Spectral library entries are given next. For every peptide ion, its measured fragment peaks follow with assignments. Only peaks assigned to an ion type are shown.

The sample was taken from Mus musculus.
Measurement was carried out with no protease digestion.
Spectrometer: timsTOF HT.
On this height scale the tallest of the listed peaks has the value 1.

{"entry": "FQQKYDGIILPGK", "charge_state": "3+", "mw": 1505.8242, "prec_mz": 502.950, "mz": [259.107,276.134,283.178,286.139,301.185,404.189,414.270,449.204,515.260,527.358,532.291,607.357,607.844,671.871,697.462,812.486,867.401,963.461], "rel_int": [0.07,0.09,0.05,0.05,1.00,0.10,0.60,0.06,0.05,0.23,0.06,0.07,0.13,0.07,0.06,0.14,0.38,0.06], "label": ["b2-NH3","b2","y3-H2O","int. DGI","y3","b3","y4","int. YDGI","b4-NH3","y5","b4","y11-H2O^2","y11-NH3^2","b12-H2O^2","y7","y8","b7","b8-NH3"]}
Probability: 0.99

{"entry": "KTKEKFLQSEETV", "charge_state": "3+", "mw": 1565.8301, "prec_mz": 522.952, "mz": [219.132,346.122,487.287,502.297,516.948,537.312,545.814,601.332,601.829,610.338,615.382,665.856,666.351,666.856,674.861,716.379,725.385], "rel_int": [0.05,0.04,0.04,0.13,0.38,0.04,0.11,0.09,0.09,0.37,0.06,0.11,0.14,0.17,1.00,0.46,0.89], "label": ["y2","int. SEE","b4","b8^2","prec-H2O^3","b9-NH3^2","b9^2","b10-H2O^2","b10-NH3^2","b10^2","b5","b11-H2O^2","b11-NH3^2","b11-NH3^2 iso1","b11^2","b12-H2O^2","b12^2"]}
Probability: 0.99